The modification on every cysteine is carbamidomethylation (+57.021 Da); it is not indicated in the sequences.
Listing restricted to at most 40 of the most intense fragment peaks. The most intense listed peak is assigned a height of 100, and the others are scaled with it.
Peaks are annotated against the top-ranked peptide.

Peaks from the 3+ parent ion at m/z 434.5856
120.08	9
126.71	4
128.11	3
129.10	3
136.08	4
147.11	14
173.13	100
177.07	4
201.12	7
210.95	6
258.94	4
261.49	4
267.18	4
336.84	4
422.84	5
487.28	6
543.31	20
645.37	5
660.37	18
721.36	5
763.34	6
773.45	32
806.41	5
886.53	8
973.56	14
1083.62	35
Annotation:
y1-H2O: 129.10
y1: 147.11
a2: 173.13
b2: 201.12
y8²⁺: 487.28
y5: 660.37
y6: 773.45
y7: 886.53
y8: 973.56
y9-H2O: 1083.62
First choice: SLQSLLDRLEK, very high, 99%
PTMs: none | Molecular formula: C56H100N16O19 | Species: Trichoplusia ni | Precursor neutral mass: 1300.735 Da | Order not fixed by the main ion series: S1-L2, D7-E10

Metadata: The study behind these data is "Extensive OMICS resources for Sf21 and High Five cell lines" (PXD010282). The study's record names Spodoptera frugiperda and Trichoplusia ni. The sample: strain: High Five; material: cells; extract: tryptic peptides, high pH reversed-phase prefractionated; method: MaxQuant Andromeda peak list, HCD FTMS. The proteins underwent trypsin digestion. Processing: isotope clusters collapsed and converted to charge 1; other peaks left as measured.